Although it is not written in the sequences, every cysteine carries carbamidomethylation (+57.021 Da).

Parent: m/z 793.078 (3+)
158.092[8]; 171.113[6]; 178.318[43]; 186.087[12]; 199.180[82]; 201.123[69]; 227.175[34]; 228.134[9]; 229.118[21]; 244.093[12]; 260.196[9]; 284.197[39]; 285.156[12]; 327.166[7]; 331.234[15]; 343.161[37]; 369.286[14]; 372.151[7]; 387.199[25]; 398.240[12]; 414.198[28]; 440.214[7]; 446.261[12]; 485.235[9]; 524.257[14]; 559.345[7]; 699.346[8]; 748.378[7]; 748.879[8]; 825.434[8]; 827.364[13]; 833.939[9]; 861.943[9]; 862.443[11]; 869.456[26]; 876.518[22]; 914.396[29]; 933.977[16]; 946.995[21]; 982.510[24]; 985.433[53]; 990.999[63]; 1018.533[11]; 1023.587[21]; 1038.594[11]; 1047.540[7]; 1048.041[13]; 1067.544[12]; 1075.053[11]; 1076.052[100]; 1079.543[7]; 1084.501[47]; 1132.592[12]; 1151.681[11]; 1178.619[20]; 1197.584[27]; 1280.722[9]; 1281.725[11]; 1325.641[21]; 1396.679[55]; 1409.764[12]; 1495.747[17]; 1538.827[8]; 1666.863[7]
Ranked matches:
- DINAAGLNLVAQLVASSSEHPDR, confident
Elemental formula: C100H165N31O36 | Calculated monoisotopic mass: 2376.2034 Da | Share of listed intensity explained: 46% | Bonds covered: 15 of 22 | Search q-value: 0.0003 | Observed mass: 2376.212 Da
Assigned peaks:
ion	m/z
y1-NH3	158.092
int(GL)	171.113
int(NA)	186.087
a2	201.123
int(IN)	228.134
b2	229.118
int(GLN)	285.156
b3	343.161
y3	387.199
int(GLNL)	398.240
b4	414.198
b5	485.235
y4	524.257
y14 2+	748.378
y14 2+ isotope	748.879
y7	827.364
y16 2+	861.943
y16 2+ isotope	862.443
y8	914.396
y18 2+	946.995
y19 2+	982.510
y9	985.433
y21 2+	1075.053
y10	1084.501
y11	1197.584
y12	1325.641
y13	1396.679
y14	1495.747
Likely also present: LLGINEAEQEEKFGFLLDALK (3+, m/z 793.09): b2 227.175, y2 260.196, b3 284.197, y3 331.234, y4 446.261, y5 559.345, y8 876.518, y9 1023.587, y10 1151.681, y11 1280.722, y12 1409.764, y14 1666.863

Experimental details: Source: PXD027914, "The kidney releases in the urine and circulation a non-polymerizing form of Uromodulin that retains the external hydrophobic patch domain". Recorded for this sample: organism: Homo sapiens; method: Orbitrap Fusion Lumos, trypsin digest, EThcD. Enzyme used for proteolysis: trypsin. The fragmentation method was HCD.